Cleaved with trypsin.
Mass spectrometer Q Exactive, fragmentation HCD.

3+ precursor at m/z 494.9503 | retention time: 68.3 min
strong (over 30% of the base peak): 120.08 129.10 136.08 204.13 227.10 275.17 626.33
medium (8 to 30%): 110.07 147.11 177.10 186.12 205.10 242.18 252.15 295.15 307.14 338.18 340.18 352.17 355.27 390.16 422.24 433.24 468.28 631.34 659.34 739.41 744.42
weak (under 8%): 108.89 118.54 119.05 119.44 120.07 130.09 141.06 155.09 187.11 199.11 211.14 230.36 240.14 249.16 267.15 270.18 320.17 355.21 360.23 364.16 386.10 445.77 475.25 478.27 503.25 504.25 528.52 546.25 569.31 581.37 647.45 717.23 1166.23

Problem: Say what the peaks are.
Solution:
- 147.11: y1 +K
- 204.13: y2 +G
- 275.17: y3 +A
- 422.24: y4 +F
- 569.31: y5 +F
- 626.33: y6 +G
- 739.41: y7 +L
- 242.18: b2 +IK
- 355.27: b3 +L
- 581.37: b5 +PE
- 744.42: b6 +Y
- 129.10: y1-H2O
- 130.09: y1-NH3
- 186.12: y2-H2O
- 187.11: y2-NH3
- 177.10: int. GF-CO
- 199.11: int. PE-CO
- 205.10: int. GF
- 211.14: int. LP
- 227.10: int. PE
- 340.18: int. LPE
- 352.17: int. GFF
- 390.16: int. PEY
- 503.25: int. LPEY
- 120.08: F immonium
- 136.08: Y immonium

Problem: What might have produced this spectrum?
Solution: IKLPEYLGFFAGK
Reliability: firm

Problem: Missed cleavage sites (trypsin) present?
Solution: After K2; 1 in total.